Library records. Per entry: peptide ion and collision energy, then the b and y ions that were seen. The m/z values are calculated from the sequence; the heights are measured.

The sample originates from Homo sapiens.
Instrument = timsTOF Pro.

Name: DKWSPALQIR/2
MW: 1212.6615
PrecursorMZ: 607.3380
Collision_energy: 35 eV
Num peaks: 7
244.129 86 b_2
416.262 100 y_3
430.208 63 b_3
517.241 66 b_4
697.436 87 y_6
784.468 97 y_7
970.547 67 y_8

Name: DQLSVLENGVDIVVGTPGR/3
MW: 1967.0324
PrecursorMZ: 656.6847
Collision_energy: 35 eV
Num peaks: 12
357.177 22 b_3
430.241 62 y_4
444.209 29 b_4
487.262 22 y_5
586.331 52 y_6
685.399 100 y_7
785.404 27 b_7
798.483 41 y_8
862.981 62 y_17^2
913.510 73 y_9
956.468 43 b_9
1283.648 13 b_12

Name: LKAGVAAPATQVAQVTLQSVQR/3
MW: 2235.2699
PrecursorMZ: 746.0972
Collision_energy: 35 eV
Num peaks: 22
242.186 67 b_2
440.766 100 b_10^2
489.278 57 y_4
504.795 68 b_11^2
540.350 35 b_6
554.330 67 b_12^2
565.320 71 y_10^2
589.848 97 b_13^2
611.388 62 b_7
617.337 45 y_5
703.412 72 b_15^2
730.421 69 y_6
813.452 35 y_15^2
831.468 58 y_7
874.507 76 b_18^2
880.525 33 b_10
930.537 73 y_8
1008.584 36 b_11
1058.595 41 y_9
1129.632 49 y_10
1178.689 51 b_13
1228.701 68 y_11